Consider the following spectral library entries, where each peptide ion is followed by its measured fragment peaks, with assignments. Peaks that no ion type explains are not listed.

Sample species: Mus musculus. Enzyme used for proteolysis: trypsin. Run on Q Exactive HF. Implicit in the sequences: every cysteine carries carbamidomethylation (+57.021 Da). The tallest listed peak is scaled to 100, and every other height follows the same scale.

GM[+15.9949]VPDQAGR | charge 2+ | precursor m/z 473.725
141.07 34 b2-CH4SO
175.12 23 y1
205.06 100 b2
276.14 12 a3
431.24 12 y4
643.32 87 y6
Probability: 0.99

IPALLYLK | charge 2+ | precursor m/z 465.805
129.10 100 y1-H2O
130.09 62 y1-NH3
136.08 81 imm(Y)
147.11 86 y1
260.20 42 y2
282.18 55 b3
649.43 67 y5
720.47 75 y6
Probability: 0.95

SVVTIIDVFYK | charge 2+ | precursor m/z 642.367
120.08 18 imm(F)
129.10 7 y1-H2O
130.09 4 y1-NH3
136.08 6 imm(Y)
147.11 9 y1
159.11 100 a2
173.13 10 internal VT-CO
183.11 5 internal VT-H2O
187.11 74 b2
187.14 10 internal TI-CO
197.13 2 internal TI-H2O
199.18 4 internal II-CO
201.12 16 internal VT
215.10 3 internal DV
215.14 7 internal TI
227.18 3 internal II
229.12 3 internal ID
247.14 3 internal VF
282.18 2 internal VVT-H2O
286.18 10 b3
296.20 5 internal VTI-H2O
300.19 2 internal VVT
310.18 13 y2
311.14 2 internal FY
314.21 2 internal VTI
328.18 6 internal IDV
342.20 3 internal IID
362.17 5 internal DVF
369.21 13 b4-H2O
387.23 5 b4
443.25 6 internal TIID
457.24 19 y3
475.26 2 internal IDVF
482.30 3 b5-H2O
525.23 2 internal DVFY
556.31 12 y4
671.34 11 y5
784.42 26 y6
897.51 14 y7
998.56 21 y8
1097.63 12 y9
Probability: 0.99

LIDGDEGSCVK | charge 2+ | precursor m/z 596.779
102.06 3 imm(E)
129.10 14 y1-H2O
130.09 4 y1-NH3
147.11 7 y1
199.18 100 a2
227.18 16 b2
286.14 5 internal IDG
493.25 3 y4
550.26 10 y5
679.31 8 y6
851.35 15 y8
966.39 55 y9
1079.46 7 y10
Probability: 0.99

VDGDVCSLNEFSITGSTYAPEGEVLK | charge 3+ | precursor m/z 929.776
102.06 10 imm(E)
120.08 75 imm(F)
129.10 11 y1-H2O
136.08 51 imm(Y)
147.11 19 y1
159.08 16 internal TG
173.13 16 internal SL-CO
187.11 11 a2
201.12 12 internal SL
215.10 14 b2
215.14 11 internal IT
227.10 12 internal PE
265.12 11 internal TY
272.13 11 b3
288.08 11 internal DGD
387.15 35 b4
413.17 19 internal PEGE
486.22 15 b5
512.23 17 internal PEGEV
545.33 17 y5
646.24 11 b6
771.43 100 y7
842.45 45 y8
1005.52 41 y9
1089.46 16 b10
1106.58 22 y10
1250.62 18 y12
1305.53 17 b12-H2O
1351.68 21 y13
Probability: 0.99